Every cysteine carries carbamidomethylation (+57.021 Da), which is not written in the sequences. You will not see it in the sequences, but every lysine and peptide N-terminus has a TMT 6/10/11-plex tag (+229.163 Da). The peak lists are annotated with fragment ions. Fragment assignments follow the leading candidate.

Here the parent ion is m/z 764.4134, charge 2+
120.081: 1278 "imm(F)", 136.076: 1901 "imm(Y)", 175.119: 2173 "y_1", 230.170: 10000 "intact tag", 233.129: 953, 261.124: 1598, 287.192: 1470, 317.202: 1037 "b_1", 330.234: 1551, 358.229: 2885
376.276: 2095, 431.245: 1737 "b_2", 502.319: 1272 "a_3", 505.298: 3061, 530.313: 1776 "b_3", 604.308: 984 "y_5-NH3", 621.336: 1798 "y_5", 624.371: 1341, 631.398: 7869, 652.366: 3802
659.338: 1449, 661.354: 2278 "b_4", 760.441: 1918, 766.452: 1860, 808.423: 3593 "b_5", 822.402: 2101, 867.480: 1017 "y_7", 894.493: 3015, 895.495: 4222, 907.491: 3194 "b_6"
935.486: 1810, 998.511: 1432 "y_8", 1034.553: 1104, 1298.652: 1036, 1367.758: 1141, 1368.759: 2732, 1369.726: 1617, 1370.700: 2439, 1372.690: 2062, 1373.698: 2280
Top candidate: SNVMFVPYVSR
P(correct): 99%
Modifications: only the fixed ones
Molecular formula: C67[13C]4H111N16[15N]O18S
Calculated mass: 1526.8118 Da
Error: +0.3 ppm
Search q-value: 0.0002
From protein: NAD(P)H-quinone oxidoreductase subunit H (ndhH, Q31ME6)
Location: 59-69
Protein's organism: Synechococcus elongatus
Precursor neutral mass: 1526.812 Da
Likely interfering peptide: GAFFIEPGTK [z=2] - b_2 358.229, y_1 376.276, b_3 505.298, y_4 631.398, b_4 652.366, y_5 760.441, b_6 894.493

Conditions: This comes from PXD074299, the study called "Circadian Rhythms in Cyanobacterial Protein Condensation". The sample analysed here came from Synechococcus elongatus PCC 7942 = FACHB-805. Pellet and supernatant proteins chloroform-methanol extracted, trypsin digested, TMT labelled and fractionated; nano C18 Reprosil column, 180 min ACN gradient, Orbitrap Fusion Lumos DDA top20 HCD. Sample conditions: strain: PCC 7942; time: dusk; extract: insoluble pellet fraction. Enzyme used for proteolysis: trypsin. The measurements used Orbitrap Fusion Lumos as the mass spectrometer and HCD for fragmentation.